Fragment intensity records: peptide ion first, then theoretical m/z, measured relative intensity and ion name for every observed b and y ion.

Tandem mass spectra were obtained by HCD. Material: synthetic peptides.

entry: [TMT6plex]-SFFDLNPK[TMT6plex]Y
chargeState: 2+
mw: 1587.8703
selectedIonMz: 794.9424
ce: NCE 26
M/Z	Relative intensity (%)	Ion
1272.683	14	y8
1125.614	17	y7
978.546	18	y6
953.493	62	b6
863.519	89	y5
839.450	28	b5
750.435	26	y4
726.366	100	b4
704.405	74	b8^2
636.392	73	y3
611.339	14	b3
539.339	2	y2
464.271	16	b2
317.202	16	b1

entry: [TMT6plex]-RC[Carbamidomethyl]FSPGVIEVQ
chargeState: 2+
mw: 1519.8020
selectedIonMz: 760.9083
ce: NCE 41
M/Z	Relative intensity (%)	Ion
1275.672	18	b9
1146.629	9	b8
1033.545	49	b7
934.477	68	b6
877.455	4	b5
780.402	13	b4
693.370	5	b3
638.339	27	b9^2
573.818	30	b8^2
546.302	2	b2
517.276	73	b7^2
488.271	1	y4
467.742	100	b6^2
439.231	4	b5^2
386.271	11	b1
246.145	17	y2
147.076	60	y1

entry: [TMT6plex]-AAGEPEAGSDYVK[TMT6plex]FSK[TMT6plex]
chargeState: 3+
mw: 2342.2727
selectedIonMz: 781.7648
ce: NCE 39
M/Z	Relative intensity (%)	Ion
1488.846	2	y9
1344.793	2	y7
1277.585	3	b11
1229.766	3	y6
1114.521	19	b10
1066.703	4	y5
1022.044	5	y15^2
999.494	2	b9
986.525	5	y14^2
984.509	1	b15^2
967.634	13	y4
958.014	1	y13^2
940.993	3	b14^2
912.462	2	b8
893.493	35	y12^2
867.459	9	b13^2
855.441	6	b7
844.967	3	y11^2
784.404	19	b6
780.445	15	y10^2
744.927	7	y9^2
716.416	4	y8^2
672.900	3	y7^2
655.361	4	b5
615.387	63	y6^2
610.376	36	y3
558.308	100	b4
533.855	9	y5^2
484.321	17	y4^2
463.308	30	y2
429.266	29	b3
376.276	21	y1
372.244	34	b2
301.207	52	b1

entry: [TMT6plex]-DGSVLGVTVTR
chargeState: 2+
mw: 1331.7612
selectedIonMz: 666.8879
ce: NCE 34
M/Z	Relative intensity (%)	Ion
1158.657	15	b10
1057.609	8	b9
988.579	69	y10
958.541	28	b8
931.557	6	y9
857.493	36	b7
844.525	9	y8
758.425	65	b6
745.457	27	y7
701.403	50	b5
632.373	28	y6
588.319	60	b4
575.351	5	y5
489.251	33	b3
476.283	12	y4
402.219	12	b2
375.235	6	y3
345.197	62	b1
276.167	13	y2
175.119	100	y1

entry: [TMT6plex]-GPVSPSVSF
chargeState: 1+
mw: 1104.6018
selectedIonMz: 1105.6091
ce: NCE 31
M/Z	Relative intensity (%)	Ion
940.530	10	b8
853.498	22	b7
819.425	4	y8
754.430	27	b6
667.398	2	b5
623.304	4	y6
570.345	100	b4
536.271	12	y5
483.313	59	b3
384.244	7	b2
352.187	1	y3
287.192	24	b1
253.118	2	y2

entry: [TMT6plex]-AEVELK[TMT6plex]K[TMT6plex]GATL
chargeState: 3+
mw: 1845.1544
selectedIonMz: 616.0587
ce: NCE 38
M/Z	Relative intensity (%)	Ion
773.484	33	y10^2
708.963	33	y9^2
658.361	67	b4
594.908	100	y7^2
564.855	33	b6^2
538.366	33	y6^2
430.250	67	b2
301.207	67	b1

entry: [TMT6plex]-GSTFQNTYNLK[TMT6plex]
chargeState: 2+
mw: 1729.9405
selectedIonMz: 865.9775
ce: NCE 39
M/Z	Relative intensity (%)	Ion
1444.763	4	y10
1355.679	4	b10
1256.684	4	y8
1242.595	15	b9
1128.552	9	b8
1109.615	7	y7
981.557	16	y6
965.489	22	b7
867.514	14	y5
864.441	32	b6
766.466	23	y4
750.398	42	b5
622.340	35	b4
603.403	40	y3
489.360	34	y2
475.271	45	b3
376.276	100	y1
374.224	33	b2
287.192	23	b1

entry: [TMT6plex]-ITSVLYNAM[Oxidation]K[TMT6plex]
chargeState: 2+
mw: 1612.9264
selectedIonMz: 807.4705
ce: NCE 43
M/Z	Relative intensity (%)	Ion
1091.630	6	b8
1020.593	11	b7
906.550	15	b6
743.486	51	b5
708.391	1	y4
630.402	75	b4
594.348	3	y3
531.334	100	b3
523.311	2	y2
444.302	49	b2
376.276	56	y1
343.254	85	b1

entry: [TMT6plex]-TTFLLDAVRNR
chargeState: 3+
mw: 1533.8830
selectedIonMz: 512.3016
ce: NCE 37
M/Z	Relative intensity (%)	Ion
1090.635	2	b8
991.566	4	b7
956.564	3	y8
920.529	39	b6
843.480	6	y7
805.502	7	b5
730.395	8	y6
692.418	62	b4
680.893	12	b10^2
623.871	7	b9^2
615.369	13	y5
602.844	11	y10^2
579.334	74	b3
552.320	7	y9^2
544.331	2	y4
478.785	3	y8^2
445.263	2	y3
432.266	28	b2
422.243	4	y7^2
365.701	5	y6^2
331.218	9	b1
308.188	100	y5^2
289.162	7	y2
272.669	3	y4^2
175.119	16	y1

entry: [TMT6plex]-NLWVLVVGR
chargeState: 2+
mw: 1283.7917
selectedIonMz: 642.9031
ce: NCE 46
M/Z	Relative intensity (%)	Ion
954.597	4	b6
941.593	9	y8
855.529	32	b5
828.509	17	y7
742.445	88	b4
643.377	100	b3
642.430	18	y6
543.361	16	y5
457.297	80	b2
430.277	16	y4
344.213	100	b1
331.209	18	y3
232.140	23	y2
175.119	76	y1

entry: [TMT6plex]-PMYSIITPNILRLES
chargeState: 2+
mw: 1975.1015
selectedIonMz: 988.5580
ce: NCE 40
M/Z	Relative intensity (%)	Ion
1355.789	27	y12
1155.673	29	y10
1042.589	17	y9
1035.575	56	b7
941.541	36	y8
936.037	12	b14^2
934.527	59	b6
821.443	88	b5
814.973	16	b12^2
708.359	98	b4
621.327	61	b3
458.263	100	b2